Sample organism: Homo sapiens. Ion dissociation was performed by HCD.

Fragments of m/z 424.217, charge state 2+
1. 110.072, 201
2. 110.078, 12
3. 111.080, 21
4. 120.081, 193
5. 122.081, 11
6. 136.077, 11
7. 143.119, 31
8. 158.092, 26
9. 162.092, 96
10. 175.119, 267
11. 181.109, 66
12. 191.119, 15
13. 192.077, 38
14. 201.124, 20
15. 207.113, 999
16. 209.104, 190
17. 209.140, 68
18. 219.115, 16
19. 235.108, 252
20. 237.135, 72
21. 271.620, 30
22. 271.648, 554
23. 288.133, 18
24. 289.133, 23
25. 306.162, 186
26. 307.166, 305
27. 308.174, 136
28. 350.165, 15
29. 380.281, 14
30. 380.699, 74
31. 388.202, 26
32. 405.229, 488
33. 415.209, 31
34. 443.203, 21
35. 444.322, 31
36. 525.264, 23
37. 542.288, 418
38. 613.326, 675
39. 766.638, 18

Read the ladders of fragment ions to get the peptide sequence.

Converting the precursor at m/z 424.217 (2+) to neutral mass gives 846.419 Da.

y ions, from the C-terminus, starting at water plus a proton (19.018):
y1 175.119: +156.101 = R
y2 306.162: +131.043 = M
y3 405.229: +99.067 = V
y4 542.288: +137.059 = H
y5 613.326: +71.038 = A
Remaining mass between the last y ion and MH+: 234.10 = a gap that could be A + Y, or F + S, or H + P

b ions in order from the N-terminus, measured from a proton (1.007):
b2 235.108: +234.101 = a gap that could be A + Y, or F + S, or H + P
b4 443.203: +208.095 = a gap that could be A + H
What remains between the final b ion and the whole peptide (MH+, less water)? 386.21 = an unassigned stretch

These steps get as far as <gap 234.101>AHVMR, leaving the gaps open.

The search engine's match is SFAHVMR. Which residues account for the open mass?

234.101 Da is SF, whose residues add up to 234.100.
The whole peptide comes to 846.417 Da, against 846.419 measured.

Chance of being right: 0.99
Ions assigned: 175.119 y1; 306.162 y2; 405.229 y3; 542.288 y4; 271.648 y4^2; 613.326 y5; 307.166 y5^2; 380.699 y6^2; 235.108 b2; 443.203 b4; 158.092 y1-NH3; 289.133 y2-NH3; 388.202 y3-NH3; 525.264 y4-NH3; 288.133 b3-H2O; 207.113 a2; 415.209 precursor-H2O^2; 181.109 int AH-CO; 191.119 int FA-CO; 209.104 int AH; 209.140 int HV-CO; 219.115 int FA; 237.135 int HV; 308.174 int AHV; 110.072 Imm-H; 120.081 Imm-F